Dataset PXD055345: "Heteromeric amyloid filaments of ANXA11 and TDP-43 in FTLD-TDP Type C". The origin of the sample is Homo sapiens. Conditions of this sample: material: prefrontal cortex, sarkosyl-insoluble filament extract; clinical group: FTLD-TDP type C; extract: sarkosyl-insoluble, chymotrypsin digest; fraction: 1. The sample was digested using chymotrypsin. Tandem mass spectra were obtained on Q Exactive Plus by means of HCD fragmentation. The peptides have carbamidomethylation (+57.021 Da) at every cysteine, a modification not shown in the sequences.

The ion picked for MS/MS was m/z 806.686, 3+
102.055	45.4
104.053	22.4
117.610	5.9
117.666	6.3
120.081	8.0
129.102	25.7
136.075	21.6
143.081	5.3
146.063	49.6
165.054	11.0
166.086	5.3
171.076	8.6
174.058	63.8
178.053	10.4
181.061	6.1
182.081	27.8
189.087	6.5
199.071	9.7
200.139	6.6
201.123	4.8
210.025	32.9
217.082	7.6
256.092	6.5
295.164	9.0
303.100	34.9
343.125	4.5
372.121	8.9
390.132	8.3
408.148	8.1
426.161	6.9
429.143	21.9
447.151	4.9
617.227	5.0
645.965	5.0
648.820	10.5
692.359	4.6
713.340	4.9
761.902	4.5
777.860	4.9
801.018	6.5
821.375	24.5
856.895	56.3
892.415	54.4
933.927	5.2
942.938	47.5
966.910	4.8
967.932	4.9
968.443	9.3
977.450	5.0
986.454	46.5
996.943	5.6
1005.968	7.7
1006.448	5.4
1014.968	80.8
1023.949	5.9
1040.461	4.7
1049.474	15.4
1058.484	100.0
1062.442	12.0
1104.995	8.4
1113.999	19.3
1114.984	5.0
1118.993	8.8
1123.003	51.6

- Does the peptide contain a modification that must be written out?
  Yes, this peptide carries acetylation on the N-terminus.

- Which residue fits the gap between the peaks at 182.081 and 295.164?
  The step is 113.083; leucine or isoleucine (L/I) has residue mass 113.084 and matches it.

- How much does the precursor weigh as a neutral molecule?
  2417.036 Da, found by subtracting 1.00728 from the m/z and multiplying the difference by 3.

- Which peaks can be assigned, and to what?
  {"182.081": "y1+ +Y", "295.164": "y2+ +L", "648.820": "y10++", "713.340": "y11++ +E", "777.860": "y12++ +E", "821.375": "y13++ +S", "856.895": "y14++ +A", "892.415": "y15++ +A", "942.938": "y16++ +T", "986.454": "y17++ +S", "1014.968": "y18++ +G", "1058.484": "y19++ +S", "1123.003": "y20++ +E", "174.058": "b1+ +[+42.0106]-M", "303.100": "b2+ +E", "390.132": "b3+ +S", "447.151": "b4+ +G", "1062.442": "b19++", "1118.993": "b20++ +L", "933.927": "y16-H2O++", "977.450": "y17-H2O++", "1005.968": "y18-H2O++", "1006.448": "y18-NH3++", "1049.474": "y19-H2O++", "1113.999": "y20-H2O++", "372.121": "b3-H2O+", "429.143": "b4-H2O+", "617.227": "b6-H2O+", "146.063": "a1+", "801.018": "prec-NH3+++", "143.081": "internal AA", "171.076": "internal ST-H2O", "189.087": "internal ST", "199.071": "internal ES-H2O", "201.123": "internal SL", "217.082": "internal ES", "102.055": "imm E", "104.053": "imm M", "136.075": "imm Y"}

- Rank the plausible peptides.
  [+42.0106]-MESGSTAASEEARSLRECELY (0.99)